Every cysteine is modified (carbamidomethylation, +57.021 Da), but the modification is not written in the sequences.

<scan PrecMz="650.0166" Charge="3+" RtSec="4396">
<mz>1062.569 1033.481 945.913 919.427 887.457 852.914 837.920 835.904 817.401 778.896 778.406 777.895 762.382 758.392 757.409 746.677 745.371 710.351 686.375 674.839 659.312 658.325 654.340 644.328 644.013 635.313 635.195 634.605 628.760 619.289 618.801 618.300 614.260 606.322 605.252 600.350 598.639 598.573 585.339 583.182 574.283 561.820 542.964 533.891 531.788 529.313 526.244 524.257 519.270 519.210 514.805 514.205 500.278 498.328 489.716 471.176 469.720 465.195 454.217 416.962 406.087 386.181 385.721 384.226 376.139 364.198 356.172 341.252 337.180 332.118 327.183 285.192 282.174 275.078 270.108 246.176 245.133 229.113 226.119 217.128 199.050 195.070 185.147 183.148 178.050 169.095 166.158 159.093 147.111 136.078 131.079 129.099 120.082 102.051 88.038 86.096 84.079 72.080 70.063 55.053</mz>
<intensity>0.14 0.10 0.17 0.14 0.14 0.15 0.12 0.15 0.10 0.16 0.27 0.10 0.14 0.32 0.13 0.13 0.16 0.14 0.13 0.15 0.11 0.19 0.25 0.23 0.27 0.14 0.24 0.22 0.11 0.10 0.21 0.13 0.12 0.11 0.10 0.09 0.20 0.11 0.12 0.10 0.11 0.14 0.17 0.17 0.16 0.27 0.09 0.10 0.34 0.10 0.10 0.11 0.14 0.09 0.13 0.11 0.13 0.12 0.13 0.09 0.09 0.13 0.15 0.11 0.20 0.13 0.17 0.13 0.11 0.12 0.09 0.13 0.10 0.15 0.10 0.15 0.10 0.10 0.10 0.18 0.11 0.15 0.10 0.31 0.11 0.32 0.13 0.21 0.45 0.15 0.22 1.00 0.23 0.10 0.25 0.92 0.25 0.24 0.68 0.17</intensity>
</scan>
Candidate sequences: {"[Formyl]-YLKPNLEPDHIAPWVK": 0.35}
Fragment matches: y(1) +K (147.111) | y(2) +V (246.176) | y(4) +PW (529.313) | y(5) +A (600.350) | y(9) (1062.569) | y(9)^2 (531.788) | y(13)^2 (758.392) | b(3)^2 +[Formyl]-YLK (217.128) | b(5) +PN (644.328) | b(6) +L (757.409) | b(10)^2 (618.300) | b(11)^2 +I (674.839) | b(12)^2 +A (710.351) | parent-H2O^3 (644.013) | imm. P (70.063) | imm. V (72.080) | imm. K-NH3 (84.079) | imm. L/I (86.096) | imm. D (88.038) | imm. Y (136.078) | imm. W (159.093)

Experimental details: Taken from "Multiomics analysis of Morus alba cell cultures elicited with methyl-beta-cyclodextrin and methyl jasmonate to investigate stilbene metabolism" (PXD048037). The sample under study is from Morus alba. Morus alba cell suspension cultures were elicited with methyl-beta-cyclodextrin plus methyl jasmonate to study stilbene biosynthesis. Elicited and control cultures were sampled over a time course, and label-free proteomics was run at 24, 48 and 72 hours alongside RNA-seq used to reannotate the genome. Experimental condition: material: suspension culture cells; extract: total protein, phenol extraction, tryptic digest. Digestion was done with trypsin. Which instrument and fragmentation? 6550 iFunnel Q-TOF LC/MS and CID.